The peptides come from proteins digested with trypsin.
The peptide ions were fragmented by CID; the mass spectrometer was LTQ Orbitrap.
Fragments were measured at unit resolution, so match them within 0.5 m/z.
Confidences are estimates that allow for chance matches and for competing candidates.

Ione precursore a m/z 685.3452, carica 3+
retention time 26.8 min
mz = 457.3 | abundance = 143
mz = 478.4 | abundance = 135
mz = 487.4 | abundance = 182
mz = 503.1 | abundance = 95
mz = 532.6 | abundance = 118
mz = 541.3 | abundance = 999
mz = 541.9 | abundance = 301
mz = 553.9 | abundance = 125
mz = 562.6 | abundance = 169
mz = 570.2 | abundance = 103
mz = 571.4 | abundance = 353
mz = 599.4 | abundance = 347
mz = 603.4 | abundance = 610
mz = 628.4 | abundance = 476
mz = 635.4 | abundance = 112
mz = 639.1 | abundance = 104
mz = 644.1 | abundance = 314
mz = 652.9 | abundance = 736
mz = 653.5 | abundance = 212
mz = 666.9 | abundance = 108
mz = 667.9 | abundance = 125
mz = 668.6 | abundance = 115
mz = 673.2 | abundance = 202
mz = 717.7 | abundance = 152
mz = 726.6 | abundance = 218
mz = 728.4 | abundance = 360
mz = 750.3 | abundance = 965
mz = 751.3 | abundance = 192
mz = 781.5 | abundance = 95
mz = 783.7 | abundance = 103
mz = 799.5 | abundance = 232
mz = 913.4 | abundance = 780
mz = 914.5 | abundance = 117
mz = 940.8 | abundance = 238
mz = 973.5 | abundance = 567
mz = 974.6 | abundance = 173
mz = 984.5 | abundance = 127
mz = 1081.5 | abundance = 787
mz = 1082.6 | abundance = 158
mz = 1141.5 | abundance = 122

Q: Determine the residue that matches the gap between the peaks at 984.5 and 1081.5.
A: Taking the difference yields 97.0, in agreement with proline (P), residue mass 97.1.

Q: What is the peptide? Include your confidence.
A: KVSNAVVTC[Propionamide]PAYFNDAQR 0.90

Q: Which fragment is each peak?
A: 603.4 = y5, 750.3 = y6, 913.4 = y7, 457.3 = y7 2+, 984.5 = y8, 1081.5 = y9, 541.3 = y9 2+, 628.4 = y10 2+, 728.4 = y12 2+, 599.4 = b6, 799.5 = b8, 973.5 = b9, 487.4 = b9 2+, 1141.5 = b11, 571.4 = b11 2+, 652.9 = b12 2+, 726.6 = b13 2+, 783.7 = b14 2+, 940.8 = b17 2+, 781.5 = b8-H2O, 478.4 = b9-H2O 2+, 644.1 = b12-H2O 2+, 751.3 = y6 isotope, 914.5 = y7 isotope, 974.6 = b9 isotope, 1082.6 = y9 isotope

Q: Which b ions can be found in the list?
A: b6, b8, b9, b11, b12, b13, b14 and b17.